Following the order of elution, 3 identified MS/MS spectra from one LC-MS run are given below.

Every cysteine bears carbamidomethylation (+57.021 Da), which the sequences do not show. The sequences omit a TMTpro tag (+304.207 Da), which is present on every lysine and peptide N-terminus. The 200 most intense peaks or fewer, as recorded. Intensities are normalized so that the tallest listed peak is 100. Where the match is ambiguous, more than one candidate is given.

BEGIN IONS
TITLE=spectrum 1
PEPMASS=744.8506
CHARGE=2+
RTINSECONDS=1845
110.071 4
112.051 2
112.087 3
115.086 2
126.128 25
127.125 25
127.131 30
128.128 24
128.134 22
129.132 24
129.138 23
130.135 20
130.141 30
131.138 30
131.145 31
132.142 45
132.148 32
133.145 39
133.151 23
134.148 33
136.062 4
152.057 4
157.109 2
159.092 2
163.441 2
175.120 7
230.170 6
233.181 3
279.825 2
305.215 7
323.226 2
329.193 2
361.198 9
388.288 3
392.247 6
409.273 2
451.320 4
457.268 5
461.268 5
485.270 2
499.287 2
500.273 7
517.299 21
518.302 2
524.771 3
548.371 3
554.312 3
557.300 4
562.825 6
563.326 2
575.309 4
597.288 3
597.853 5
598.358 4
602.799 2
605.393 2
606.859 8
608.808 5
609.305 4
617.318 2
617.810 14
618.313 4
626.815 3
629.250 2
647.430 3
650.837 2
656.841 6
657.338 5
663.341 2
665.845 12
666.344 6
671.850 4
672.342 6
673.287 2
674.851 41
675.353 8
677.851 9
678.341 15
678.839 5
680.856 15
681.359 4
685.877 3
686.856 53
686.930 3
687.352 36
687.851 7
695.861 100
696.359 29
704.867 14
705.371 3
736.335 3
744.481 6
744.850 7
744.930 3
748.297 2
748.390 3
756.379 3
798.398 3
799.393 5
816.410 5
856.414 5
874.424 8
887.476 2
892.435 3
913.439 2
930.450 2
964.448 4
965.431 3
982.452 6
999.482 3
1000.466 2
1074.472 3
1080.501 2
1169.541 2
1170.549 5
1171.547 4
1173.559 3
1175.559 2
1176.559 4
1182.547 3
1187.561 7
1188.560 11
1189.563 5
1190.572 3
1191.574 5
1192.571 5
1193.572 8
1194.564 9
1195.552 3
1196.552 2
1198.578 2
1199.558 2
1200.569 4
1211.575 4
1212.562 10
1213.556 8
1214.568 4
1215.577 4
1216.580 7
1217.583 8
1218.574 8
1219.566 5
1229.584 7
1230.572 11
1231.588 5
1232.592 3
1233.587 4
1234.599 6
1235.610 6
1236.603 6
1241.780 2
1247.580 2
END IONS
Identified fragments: 175.120 y1 +R, 361.198 y2 +W, 517.299 y3 +R, 816.410 y6 +PSD, 930.450 y7 +N, 392.247 b1 +S, 673.287 b3 +S(ph)N, 157.109 y1-H2O, 499.287 y3-H2O, 500.273 y3-NH3, 798.398 y6-H2O, 999.482 y8-H3PO4, 461.268 b2-H3PO4, 575.309 b3-H3PO4, 874.424 b6-H3PO4, 608.808 b8-H3PO4^2, 695.861 parent-H3PO4^2, 736.335 parent-NH3^2, 744.850 parent^2, 112.087 imm R-NH3, 159.092 imm W, 305.215 intact tag, 126.128 tag reporter, 127.125 tag reporter, 127.131 tag reporter, 128.128 tag reporter, 128.134 tag reporter, 129.132 tag reporter, 129.138 tag reporter, 130.135 tag reporter, 130.141 tag reporter, 131.138 tag reporter, 131.145 tag reporter, 132.142 tag reporter, 132.148 tag reporter, 133.145 tag reporter, 133.151 tag reporter, 134.148 tag reporter, 518.302 y3 13C, 609.305 b8-H3PO4^2 13C, 696.359 parent-H3PO4^2 13C
Top candidate: SS(ph)NPSDRWR
Confidence: 90%
Next best: S(ph)SNPSDRWR (prob. 10%)
Species: Homo sapiens

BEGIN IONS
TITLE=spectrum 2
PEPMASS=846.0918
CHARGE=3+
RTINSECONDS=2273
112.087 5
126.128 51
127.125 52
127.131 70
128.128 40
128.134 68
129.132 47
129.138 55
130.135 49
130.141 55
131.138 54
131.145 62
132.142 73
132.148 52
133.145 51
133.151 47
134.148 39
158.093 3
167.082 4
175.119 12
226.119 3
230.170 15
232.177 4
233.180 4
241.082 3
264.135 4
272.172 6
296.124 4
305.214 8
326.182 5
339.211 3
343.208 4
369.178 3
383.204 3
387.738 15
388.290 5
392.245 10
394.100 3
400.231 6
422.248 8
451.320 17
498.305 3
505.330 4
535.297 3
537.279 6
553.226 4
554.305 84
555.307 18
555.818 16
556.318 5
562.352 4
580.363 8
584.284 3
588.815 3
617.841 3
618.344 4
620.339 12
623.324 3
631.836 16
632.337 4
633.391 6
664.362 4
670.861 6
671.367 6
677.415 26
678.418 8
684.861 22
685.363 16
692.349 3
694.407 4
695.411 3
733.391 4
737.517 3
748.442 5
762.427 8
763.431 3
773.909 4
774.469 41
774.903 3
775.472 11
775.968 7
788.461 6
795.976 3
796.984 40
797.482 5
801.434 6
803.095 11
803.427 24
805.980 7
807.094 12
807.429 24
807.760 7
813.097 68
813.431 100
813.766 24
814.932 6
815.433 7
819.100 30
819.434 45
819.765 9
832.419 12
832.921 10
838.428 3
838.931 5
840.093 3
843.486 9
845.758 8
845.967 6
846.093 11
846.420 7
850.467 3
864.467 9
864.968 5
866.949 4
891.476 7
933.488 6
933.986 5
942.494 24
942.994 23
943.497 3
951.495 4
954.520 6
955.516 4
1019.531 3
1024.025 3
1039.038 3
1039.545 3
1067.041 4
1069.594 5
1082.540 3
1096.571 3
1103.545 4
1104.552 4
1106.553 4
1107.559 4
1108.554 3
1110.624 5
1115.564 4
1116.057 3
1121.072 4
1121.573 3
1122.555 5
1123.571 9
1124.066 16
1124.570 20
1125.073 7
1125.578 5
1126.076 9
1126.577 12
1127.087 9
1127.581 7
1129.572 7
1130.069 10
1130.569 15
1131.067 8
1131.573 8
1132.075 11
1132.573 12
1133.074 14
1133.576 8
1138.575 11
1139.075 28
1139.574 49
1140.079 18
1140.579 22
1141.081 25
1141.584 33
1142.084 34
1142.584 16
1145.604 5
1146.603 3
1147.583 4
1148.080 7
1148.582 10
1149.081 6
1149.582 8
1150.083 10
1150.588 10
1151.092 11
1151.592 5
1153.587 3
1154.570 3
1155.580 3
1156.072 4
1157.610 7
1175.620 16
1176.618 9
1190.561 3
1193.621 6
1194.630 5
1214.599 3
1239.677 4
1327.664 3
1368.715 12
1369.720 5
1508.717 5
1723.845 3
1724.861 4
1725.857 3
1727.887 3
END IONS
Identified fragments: 175.119 y1 +R, 343.208 y3 +PA, 400.231 y4 +G, 554.305 y6 +PG, 392.245 b1 +S, 505.330 b2 +L, 633.391 b3 +Q, 762.427 b4 +E, 891.476 b5 +E, 1019.531 b6 +Q, 631.836 b8^2 +SR, 814.932 b12^2, 864.467 b13^2 +V, 158.093 y1-NH3, 326.182 y3-NH3, 383.204 y4-NH3, 537.279 y6-NH3, 623.324 y7-H3PO4, 1175.620 y13-H3PO4, 773.909 y16-H3PO4^2, 838.428 y17-H3PO4^2, 942.494 b15-H3PO4^2, 1096.571 b19-H3PO4^2, 813.097 parent-H3PO4^3, 845.758 parent^3, 226.119 int(GPA), 112.087 imm R-NH3, 305.214 intact tag, 126.128 tag reporter, 127.125 tag reporter, 127.131 tag reporter, 128.128 tag reporter, 128.134 tag reporter, 129.132 tag reporter, 129.138 tag reporter, 130.135 tag reporter, 130.141 tag reporter, 131.138 tag reporter, 131.145 tag reporter, 132.142 tag reporter, 132.148 tag reporter, 133.145 tag reporter, 133.151 tag reporter, 134.148 tag reporter, 555.307 y6 13C, 632.337 b8^2 13C, 763.431 b4 13C, 813.431 parent-H3PO4^3 13C, 813.766 parent-H3PO4^3 13C2, 815.433 b12^2 13C, 838.931 y17-H3PO4^2 13C, 846.093 parent^3 13C, 846.420 parent^3 13C2, 864.968 b13^2 13C, 942.994 b15-H3PO4^2 13C, 943.497 b15-H3PO4^2 13C2, 1176.618 y13-H3PO4 13C
Top candidate: SLQEEQSRPPTAVSS(ph)PGGPAR selected as M+1
Confidence: 95%
Species: Homo sapiens

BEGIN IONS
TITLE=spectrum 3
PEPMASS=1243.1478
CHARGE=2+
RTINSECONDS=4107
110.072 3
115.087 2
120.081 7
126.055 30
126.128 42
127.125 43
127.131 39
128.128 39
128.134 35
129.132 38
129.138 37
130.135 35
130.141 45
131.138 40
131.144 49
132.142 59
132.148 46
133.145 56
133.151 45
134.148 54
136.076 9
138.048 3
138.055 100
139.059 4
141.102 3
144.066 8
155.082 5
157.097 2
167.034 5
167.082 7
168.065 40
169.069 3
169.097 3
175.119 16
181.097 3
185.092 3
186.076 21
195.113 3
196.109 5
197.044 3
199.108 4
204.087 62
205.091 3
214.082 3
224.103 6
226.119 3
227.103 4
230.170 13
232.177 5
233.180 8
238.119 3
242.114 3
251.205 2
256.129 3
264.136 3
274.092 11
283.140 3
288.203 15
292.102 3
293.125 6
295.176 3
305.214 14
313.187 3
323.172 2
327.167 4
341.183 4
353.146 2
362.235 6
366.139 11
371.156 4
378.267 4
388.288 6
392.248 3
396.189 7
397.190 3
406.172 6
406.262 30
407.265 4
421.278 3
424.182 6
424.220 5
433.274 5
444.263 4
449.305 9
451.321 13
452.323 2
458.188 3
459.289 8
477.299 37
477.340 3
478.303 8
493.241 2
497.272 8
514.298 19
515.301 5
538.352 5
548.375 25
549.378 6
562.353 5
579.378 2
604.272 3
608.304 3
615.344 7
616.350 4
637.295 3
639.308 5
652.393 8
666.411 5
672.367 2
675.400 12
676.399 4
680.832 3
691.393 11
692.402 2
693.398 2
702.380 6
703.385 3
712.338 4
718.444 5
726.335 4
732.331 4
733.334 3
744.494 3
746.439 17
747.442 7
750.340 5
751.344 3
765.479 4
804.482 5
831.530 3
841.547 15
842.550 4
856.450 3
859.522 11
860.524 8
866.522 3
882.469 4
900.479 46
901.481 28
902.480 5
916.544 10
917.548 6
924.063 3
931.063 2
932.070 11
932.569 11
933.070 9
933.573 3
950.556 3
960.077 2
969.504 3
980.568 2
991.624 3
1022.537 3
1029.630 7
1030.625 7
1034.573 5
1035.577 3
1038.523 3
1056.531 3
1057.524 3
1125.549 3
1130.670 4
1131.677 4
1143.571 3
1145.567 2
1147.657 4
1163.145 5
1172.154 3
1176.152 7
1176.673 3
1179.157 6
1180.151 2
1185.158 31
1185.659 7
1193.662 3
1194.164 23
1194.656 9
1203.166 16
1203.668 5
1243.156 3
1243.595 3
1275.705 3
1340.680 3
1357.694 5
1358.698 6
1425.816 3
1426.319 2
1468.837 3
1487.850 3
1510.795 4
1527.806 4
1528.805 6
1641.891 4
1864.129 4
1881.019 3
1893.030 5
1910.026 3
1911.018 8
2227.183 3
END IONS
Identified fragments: 175.119 y1 +R, 288.203 y2 +L, 514.298 y4 +PE, 615.344 y5 +T, 702.380 y6 +S, 900.479 y8 +PT, 406.262 b1 +T, 477.299 b2 +A, 675.400 b4 +PT, 746.439 b5 +A, 859.522 b6 +L, 916.544 b7 +G, 1029.630 b8 +I, 1130.670 b9 +T, 497.272 y4-NH3, 882.469 y8-H2O, 969.504 y9-H3PO4, 1056.531 y10-H3PO4, 1143.571 y11-H3PO4, 1357.694 y13-H3PO4, 1527.806 y15-H3PO4, 1910.026 y19-H3PO4, 459.289 b2-H2O, 378.267 a1, 449.305 a2, 718.444 a5, 831.530 a6, 1193.662 parent-H3PO4^2, 341.183 int(APTA), 305.214 intact tag, 126.128 tag reporter, 127.125 tag reporter, 127.131 tag reporter, 128.128 tag reporter, 128.134 tag reporter, 129.132 tag reporter, 129.138 tag reporter, 130.135 tag reporter, 130.141 tag reporter, 131.138 tag reporter, 131.144 tag reporter, 132.142 tag reporter, 132.148 tag reporter, 133.145 tag reporter, 133.151 tag reporter, 134.148 tag reporter, 407.265 b1 13C, 478.303 b2 13C, 515.301 y4 13C, 616.350 y5 13C, 676.399 b4 13C, 703.385 y6 13C, 747.442 b5 13C, 860.524 b6 13C, 901.481 y8 13C, 902.480 y8 13C2, 917.548 b7 13C, 1030.625 b8 13C, 1131.677 b9 13C, 1194.164 parent-H3PO4^2 13C, 1194.656 parent-H3PO4^2 13C2, 1358.698 y13-H3PO4 13C, 1528.805 y15-H3PO4 13C, 1911.018 y19-H3PO4 13C
Top candidate: TAPTALGITLSSS(ph)PTSTPELR selected as M+1
Confidence: 90%
Next best: TAPTALGITLS(ph)SSPTSTPELR selected as M+1 (prob. 5%)
Species: Homo sapiens

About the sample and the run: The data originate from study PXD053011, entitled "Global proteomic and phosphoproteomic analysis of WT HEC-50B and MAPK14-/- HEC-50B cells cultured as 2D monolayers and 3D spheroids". The sample was taken from Homo sapiens. Sample conditions: strain: HEC-50B; material: cells; time: 12 days culture; extract: phosphopeptides (Fe-NTA enrichment); mixed conditions: wild type and MAPK14 knockout, 2D monolayer and 3D spheroid; fraction: 2. Cleaved with trypsin. Which instrument and fragmentation? Orbitrap Exploris 480 and HCD.